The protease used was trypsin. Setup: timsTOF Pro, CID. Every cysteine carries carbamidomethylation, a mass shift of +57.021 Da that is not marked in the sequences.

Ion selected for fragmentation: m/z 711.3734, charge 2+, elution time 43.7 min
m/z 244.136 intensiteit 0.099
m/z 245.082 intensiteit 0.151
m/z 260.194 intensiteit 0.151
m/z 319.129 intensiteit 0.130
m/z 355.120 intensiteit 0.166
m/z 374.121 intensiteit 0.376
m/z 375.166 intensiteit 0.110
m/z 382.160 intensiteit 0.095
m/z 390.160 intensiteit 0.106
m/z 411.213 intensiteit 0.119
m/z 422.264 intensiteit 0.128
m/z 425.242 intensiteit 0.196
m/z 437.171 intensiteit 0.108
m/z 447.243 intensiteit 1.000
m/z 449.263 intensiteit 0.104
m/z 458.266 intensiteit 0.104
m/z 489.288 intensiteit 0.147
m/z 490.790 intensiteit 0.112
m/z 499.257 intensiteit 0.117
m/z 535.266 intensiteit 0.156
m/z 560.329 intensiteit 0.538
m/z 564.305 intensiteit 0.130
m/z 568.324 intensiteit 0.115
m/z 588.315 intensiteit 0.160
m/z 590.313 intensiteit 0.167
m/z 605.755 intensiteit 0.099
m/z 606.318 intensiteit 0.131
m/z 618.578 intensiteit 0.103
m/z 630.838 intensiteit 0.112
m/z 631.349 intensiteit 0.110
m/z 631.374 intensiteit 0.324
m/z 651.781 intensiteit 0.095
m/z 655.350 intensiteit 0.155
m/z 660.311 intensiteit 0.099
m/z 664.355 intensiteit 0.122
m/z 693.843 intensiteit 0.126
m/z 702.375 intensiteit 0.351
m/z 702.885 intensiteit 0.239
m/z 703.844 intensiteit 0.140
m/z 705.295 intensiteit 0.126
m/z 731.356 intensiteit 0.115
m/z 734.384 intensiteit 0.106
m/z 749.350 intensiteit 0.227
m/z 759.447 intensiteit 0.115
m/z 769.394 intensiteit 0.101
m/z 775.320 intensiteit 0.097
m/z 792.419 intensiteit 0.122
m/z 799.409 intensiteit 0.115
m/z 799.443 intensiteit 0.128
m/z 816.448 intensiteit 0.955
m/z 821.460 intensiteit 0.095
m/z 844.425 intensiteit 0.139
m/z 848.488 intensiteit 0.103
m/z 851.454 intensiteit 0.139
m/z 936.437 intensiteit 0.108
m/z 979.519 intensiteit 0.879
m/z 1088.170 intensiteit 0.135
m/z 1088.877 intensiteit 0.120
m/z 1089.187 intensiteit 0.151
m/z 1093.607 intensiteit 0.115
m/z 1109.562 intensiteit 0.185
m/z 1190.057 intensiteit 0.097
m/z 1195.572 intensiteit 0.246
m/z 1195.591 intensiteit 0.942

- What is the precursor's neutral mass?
  By the relation M = (m/z − 1.00728) × 2, M is 1420.732 Da.

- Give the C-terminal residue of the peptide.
  Lysine, written K.

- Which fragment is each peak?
  y3 +WNK 447.243; y4 +L 560.329; y5 +A 631.349; y7 +GQ 816.448; y8 +Y 979.519; y10 +SE 1195.572; b5 606.318; y2-NH3 244.136; y7-NH3 799.409; b4-H2O 425.242; b5-H2O 588.315; b8-H2O 844.425; precursor-H2O^2+ 702.375; precursor-NH3^2+ 702.885; int. SEYG 437.171

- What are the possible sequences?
  LLSEYGQALWNK
Certainty: 99%
Close rivals: none

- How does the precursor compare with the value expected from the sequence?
  Using the theoretical m/z of 711.3748, one obtains an error of -2.0 ppm.